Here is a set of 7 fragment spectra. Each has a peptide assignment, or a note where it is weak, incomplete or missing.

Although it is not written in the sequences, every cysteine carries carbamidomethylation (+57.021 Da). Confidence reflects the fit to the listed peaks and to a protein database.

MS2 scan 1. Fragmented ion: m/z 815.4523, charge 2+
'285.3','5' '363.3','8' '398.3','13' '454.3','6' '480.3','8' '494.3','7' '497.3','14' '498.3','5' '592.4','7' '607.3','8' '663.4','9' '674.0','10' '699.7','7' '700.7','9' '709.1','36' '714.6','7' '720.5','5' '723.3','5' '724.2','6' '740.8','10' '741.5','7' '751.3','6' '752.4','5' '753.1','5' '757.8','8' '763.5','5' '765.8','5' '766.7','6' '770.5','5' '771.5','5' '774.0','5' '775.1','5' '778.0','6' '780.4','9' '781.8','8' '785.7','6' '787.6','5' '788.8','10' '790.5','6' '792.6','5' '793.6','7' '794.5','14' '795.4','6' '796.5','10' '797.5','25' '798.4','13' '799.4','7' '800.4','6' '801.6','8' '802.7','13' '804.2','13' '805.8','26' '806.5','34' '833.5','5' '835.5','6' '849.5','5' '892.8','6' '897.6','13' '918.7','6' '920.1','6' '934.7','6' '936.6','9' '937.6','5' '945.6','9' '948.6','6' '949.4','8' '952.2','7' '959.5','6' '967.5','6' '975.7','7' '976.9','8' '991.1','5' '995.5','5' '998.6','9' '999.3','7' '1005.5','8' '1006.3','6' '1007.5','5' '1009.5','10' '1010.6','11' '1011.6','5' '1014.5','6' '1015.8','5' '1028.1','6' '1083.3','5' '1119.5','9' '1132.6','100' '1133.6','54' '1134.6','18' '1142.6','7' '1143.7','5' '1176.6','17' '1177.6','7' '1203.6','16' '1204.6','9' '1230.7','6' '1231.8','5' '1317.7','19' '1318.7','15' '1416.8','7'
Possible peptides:
1. ALVAVGNGN(deam)GLAGFAVAK, 0.90
2. VLVNAPVSEILMSEK selected as M+1, 0.05
Bond coverage: 8 of 17
Explained peaks (best match): {"454.3": "b5", "592.4": "y6", "607.3": "b7-H2O", "663.4": "y7", "674.0": "y15++", "780.4": "b9-NH3 or y17++", "797.5": "b9", "798.4": "b9 isotope", "806.5": "parent-H2O++", "833.5": "y9", "948.6": "y10", "949.4": "b11-H2O", "967.5": "b11", "1005.5": "y11", "1006.3": "y11 isotope", "1010.6": "a12", "1119.5": "y12", "1176.6": "y13", "1177.6": "y13 isotope"}

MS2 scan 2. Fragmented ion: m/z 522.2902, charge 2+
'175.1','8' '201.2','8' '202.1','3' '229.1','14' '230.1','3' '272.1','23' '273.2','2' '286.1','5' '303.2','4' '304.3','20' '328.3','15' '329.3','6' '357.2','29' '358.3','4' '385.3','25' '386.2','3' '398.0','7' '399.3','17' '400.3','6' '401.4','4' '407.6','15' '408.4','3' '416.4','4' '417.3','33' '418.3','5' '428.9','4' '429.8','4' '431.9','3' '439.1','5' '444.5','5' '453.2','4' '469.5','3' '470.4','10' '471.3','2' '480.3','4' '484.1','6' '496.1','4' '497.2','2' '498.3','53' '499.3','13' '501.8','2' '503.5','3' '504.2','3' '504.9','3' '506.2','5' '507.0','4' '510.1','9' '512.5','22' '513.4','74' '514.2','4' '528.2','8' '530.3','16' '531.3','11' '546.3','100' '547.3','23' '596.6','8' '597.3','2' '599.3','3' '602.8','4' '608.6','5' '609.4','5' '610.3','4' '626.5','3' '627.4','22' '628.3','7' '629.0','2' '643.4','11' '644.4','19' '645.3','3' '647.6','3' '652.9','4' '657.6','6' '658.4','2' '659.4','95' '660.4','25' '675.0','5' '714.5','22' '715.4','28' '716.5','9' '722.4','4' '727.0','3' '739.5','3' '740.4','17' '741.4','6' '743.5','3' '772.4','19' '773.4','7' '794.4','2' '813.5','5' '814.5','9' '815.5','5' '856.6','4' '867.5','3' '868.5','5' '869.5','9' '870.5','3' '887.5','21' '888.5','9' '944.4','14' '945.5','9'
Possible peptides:
1. VGDLLEIQ(deam)R, 0.98
Bond coverage: 8 of 8 | Source protein: LRAT domain-containing protein (A0A8W8NW02)
Explained peaks: {"175.1": "y1", "272.1": "b3", "286.1": "y2-H2O", "304.3": "y2", "357.2": "a4", "385.3": "b4", "386.2": "b4 isotope", "399.3": "y3-H2O", "417.3": "y3", "418.3": "y3 isotope", "480.3": "b5-H2O", "498.3": "b5", "499.3": "b5 isotope", "513.4": "parent-H2O++", "528.2": "y4-H2O", "546.3": "y4", "547.3": "y4 isotope", "609.4": "b6-H2O", "627.4": "b6", "628.3": "b6 isotope", "659.4": "y5", "660.4": "y5 isotope", "722.4": "b7-H2O", "740.4": "b7", "741.4": "b7 isotope", "772.4": "y6", "773.4": "y6 isotope", "869.5": "b8", "887.5": "y7", "888.5": "y7 isotope", "944.4": "y8", "945.5": "y8 isotope"}

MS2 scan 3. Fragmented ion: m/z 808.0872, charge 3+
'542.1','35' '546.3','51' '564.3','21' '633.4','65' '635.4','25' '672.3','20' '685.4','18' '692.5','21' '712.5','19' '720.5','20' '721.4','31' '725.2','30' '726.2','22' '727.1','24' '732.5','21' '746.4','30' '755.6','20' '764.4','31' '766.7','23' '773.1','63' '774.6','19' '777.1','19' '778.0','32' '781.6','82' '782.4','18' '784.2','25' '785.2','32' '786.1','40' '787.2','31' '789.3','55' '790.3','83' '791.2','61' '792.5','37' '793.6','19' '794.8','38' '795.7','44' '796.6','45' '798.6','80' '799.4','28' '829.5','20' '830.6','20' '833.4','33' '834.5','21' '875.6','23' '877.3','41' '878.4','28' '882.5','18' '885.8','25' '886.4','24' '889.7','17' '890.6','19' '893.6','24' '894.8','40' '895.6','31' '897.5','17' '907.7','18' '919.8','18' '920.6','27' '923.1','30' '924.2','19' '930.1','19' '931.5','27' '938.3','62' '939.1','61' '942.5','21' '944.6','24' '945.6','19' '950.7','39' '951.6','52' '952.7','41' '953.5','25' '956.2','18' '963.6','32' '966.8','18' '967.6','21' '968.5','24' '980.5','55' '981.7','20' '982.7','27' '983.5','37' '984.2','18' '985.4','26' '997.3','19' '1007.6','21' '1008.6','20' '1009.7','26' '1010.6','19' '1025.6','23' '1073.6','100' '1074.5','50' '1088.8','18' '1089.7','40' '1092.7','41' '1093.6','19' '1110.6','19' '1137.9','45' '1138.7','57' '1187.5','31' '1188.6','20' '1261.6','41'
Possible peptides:
1. TDVTIQKPSASDVVFSLSGDVQK selected as M+1, 0.90
2. TDVTIQ(deam)KPSASDVVFSLSGDVQK, 0.10
Bond coverage: 6 of 22
Explained peaks (best match): {"546.3": "y5", "633.4": "y6", "721.4": "b14++", "746.4": "y7", "833.4": "y8", "834.5": "y8 isotope", "882.5": "y17++", "938.3": "b18++", "980.5": "y9", "981.7": "y9 isotope"}

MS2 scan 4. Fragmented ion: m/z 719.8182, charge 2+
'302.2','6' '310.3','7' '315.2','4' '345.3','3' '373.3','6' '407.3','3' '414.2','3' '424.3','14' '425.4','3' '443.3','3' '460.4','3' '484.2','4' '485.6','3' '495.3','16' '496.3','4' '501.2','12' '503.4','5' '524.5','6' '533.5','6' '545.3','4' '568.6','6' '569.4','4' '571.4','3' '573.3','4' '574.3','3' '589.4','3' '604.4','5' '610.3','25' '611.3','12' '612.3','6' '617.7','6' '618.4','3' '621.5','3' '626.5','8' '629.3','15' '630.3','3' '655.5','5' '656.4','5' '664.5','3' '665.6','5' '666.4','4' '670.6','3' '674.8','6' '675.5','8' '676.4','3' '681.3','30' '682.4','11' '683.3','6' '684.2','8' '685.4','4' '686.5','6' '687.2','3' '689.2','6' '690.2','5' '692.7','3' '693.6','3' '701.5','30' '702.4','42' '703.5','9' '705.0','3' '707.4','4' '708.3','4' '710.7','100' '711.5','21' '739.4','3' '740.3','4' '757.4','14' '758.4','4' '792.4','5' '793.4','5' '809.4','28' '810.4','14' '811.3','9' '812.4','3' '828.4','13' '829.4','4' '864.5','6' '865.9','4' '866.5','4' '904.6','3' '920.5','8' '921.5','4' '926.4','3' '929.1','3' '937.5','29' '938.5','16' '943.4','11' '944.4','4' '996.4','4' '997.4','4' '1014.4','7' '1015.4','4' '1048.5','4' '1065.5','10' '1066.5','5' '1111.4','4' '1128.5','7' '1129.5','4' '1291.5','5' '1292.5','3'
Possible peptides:
1. ADDAQQQADANYK selected as M+1, 0.99
Bond coverage: 10 of 12
Explained peaks: {"302.2": "b3", "310.3": "y2", "345.3": "a4", "373.3": "b4", "424.3": "y3", "425.4": "y3 isotope", "484.2": "b5-NH3", "495.3": "y4", "496.3": "y4 isotope", "501.2": "b5", "610.3": "y5", "611.3": "y5 isotope", "629.3": "b6", "630.3": "b6 isotope", "681.3": "y6", "682.4": "y6 isotope", "710.7": "parent-H2O++", "739.4": "b7-H2O", "740.3": "b7-NH3", "757.4": "b7", "758.4": "b7 isotope", "792.4": "y7-NH3", "809.4": "y7", "810.4": "y7 isotope", "828.4": "b8", "829.4": "b8 isotope", "920.5": "y8-NH3", "921.5": "y8-NH3 isotope", "926.4": "b9-NH3", "937.5": "y8", "938.5": "y8 isotope", "943.4": "b9", "944.4": "b9 isotope", "996.4": "b10-H2O", "997.4": "b10-NH3", "1014.4": "b10", "1015.4": "b10 isotope", "1065.5": "y9", "1066.5": "y9 isotope", "1111.4": "b11-NH3", "1128.5": "b11", "1129.5": "b11 isotope", "1291.5": "b12", "1292.5": "b12 isotope"}

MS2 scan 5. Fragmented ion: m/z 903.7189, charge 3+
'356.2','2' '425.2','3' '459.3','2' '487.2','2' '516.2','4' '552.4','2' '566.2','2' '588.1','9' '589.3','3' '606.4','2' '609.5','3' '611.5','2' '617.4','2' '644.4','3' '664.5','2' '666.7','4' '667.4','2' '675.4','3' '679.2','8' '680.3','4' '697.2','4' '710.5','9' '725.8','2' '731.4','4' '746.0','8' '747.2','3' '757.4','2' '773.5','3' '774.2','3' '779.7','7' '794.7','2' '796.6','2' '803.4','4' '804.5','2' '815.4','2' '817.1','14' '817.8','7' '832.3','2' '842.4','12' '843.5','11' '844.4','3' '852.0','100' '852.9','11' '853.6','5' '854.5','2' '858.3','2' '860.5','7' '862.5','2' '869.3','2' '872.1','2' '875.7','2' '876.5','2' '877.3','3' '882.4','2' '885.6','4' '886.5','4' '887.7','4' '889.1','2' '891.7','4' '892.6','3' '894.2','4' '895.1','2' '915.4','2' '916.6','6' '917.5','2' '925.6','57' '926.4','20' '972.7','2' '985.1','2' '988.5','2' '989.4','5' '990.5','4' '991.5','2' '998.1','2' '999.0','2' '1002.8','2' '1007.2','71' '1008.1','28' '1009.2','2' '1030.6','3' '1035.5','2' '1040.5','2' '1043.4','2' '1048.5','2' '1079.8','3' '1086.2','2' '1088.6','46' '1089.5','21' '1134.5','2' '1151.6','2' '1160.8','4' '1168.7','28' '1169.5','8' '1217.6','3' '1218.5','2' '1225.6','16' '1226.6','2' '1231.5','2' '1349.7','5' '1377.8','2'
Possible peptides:
1. EMLCYYFPDASN(deam)NDEKSPVSEGR, 0.55
2. EMLCYYFPDASNN(deam)DEKSPVSEGR, 0.40
Explained peaks (best match): {"516.2": "b4-H2O", "609.5": "y11++", "644.4": "y6", "697.2": "b5", "710.5": "y13++", "731.4": "y7", "746.0": "y14++", "803.4": "y15++", "817.1": "y21+++", "842.4": "b6-H2O or y8-NH3", "852.0": "y16++", "860.5": "b6", "925.6": "y17++", "989.4": "b7-H2O", "990.5": "b7-H2O isotope", "1007.2": "y18++", "1088.6": "y19++", "1168.7": "y20++", "1217.6": "y11", "1218.5": "y11 isotope"}

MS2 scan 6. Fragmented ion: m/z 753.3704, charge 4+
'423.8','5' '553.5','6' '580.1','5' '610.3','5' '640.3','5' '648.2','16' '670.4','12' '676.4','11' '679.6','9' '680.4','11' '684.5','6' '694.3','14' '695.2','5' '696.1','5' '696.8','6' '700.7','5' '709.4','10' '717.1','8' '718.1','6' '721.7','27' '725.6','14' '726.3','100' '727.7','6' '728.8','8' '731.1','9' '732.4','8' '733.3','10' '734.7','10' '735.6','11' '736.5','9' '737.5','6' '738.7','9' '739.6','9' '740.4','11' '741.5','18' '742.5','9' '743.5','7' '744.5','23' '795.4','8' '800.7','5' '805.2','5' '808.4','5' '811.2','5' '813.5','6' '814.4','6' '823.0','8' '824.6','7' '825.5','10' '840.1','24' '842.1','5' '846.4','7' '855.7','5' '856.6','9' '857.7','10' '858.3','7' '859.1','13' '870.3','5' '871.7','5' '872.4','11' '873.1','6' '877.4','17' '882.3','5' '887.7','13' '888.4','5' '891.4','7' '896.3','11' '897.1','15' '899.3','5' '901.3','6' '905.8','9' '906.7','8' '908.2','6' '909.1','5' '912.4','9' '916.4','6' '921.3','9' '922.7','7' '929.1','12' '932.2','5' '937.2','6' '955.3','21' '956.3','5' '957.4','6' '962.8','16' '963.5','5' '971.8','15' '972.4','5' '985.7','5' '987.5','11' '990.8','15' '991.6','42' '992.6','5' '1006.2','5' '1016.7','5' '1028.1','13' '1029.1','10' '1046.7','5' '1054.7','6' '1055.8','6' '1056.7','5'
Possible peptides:
1. TAAHLVGLLNDLFGRFDTLCTNSGCEK selected as M+1, 0.95
Bond coverage: 5 of 26
Explained peaks: {"694.3": "y6", "695.2": "y6 isotope", "795.4": "y7", "921.3": "b17++", "955.3": "y8", "956.3": "y8 isotope", "971.8": "b18++", "1028.1": "b19++"}

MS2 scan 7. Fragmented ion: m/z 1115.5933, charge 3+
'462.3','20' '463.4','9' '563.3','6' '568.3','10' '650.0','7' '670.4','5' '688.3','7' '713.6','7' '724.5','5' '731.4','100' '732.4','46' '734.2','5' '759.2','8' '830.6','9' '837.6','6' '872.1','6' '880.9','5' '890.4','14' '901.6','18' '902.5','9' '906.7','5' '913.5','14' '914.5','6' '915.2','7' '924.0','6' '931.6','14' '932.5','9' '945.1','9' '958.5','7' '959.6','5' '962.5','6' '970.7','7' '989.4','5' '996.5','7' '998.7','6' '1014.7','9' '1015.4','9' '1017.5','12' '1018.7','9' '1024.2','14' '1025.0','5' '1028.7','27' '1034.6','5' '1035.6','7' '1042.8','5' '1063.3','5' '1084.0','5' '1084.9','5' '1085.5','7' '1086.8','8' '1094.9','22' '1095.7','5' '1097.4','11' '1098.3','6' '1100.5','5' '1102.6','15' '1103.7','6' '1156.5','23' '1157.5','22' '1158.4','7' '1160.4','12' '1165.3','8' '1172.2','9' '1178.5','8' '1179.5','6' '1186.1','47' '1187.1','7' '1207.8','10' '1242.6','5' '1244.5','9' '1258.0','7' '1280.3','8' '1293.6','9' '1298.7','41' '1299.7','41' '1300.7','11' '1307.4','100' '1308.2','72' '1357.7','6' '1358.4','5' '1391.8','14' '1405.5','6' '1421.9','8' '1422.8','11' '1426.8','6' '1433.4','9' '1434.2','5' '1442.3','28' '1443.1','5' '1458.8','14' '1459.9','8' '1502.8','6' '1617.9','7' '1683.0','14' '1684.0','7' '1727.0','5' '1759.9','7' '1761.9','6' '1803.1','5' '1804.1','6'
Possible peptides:
1. AATPPPPPTTPQPPAPVAASAQ(deam)PVSGGGIPATPFAK, 0.60
2. AATPPPPPTTPQPPAPVAASAQPVSGGGIPATPFAK selected as M+1, 0.15
3. AATPPPPPTTPQ(deam)PPAPVAASAQPVSGGGIPATPFAK, 0.15
Explained peaks (best match): {"462.3": "y4", "563.3": "y5", "650.0": "y14++", "731.4": "y7", "732.4": "y7 isotope", "830.6": "b9", "901.6": "y9", "902.5": "y9 isotope", "913.5": "b10-H2O", "914.5": "b10-H2O isotope", "924.0": "b20++", "931.6": "b10", "932.5": "b10 isotope", "958.5": "y10", "962.5": "y21++", "1024.2": "b22++", "1028.7": "b11", "1085.5": "y12-NH3", "1094.9": "y24++", "1102.6": "y12", "1103.7": "y12 isotope", "1156.5": "b12", "1207.8": "y26++", "1298.7": "y14", "1299.7": "y28-H2O++", "1307.4": "b29++", "1391.8": "b31++", "1421.9": "b15", "1433.4": "b32-H2O++", "1442.3": "b32++", "1502.8": "y32++", "1617.9": "b17", "1759.9": "b19"}

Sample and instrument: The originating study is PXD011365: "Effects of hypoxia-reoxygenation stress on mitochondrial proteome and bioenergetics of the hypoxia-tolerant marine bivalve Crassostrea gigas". Organism(s): Magallana gigas. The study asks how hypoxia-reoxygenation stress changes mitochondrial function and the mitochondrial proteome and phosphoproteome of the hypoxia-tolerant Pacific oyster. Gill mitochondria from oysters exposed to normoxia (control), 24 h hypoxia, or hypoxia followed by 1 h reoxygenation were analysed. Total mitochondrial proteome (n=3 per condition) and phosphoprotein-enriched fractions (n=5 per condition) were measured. Digestion protease: trypsin. Low-resolution MS/MS; allow 0.5 m/z on fragment masses.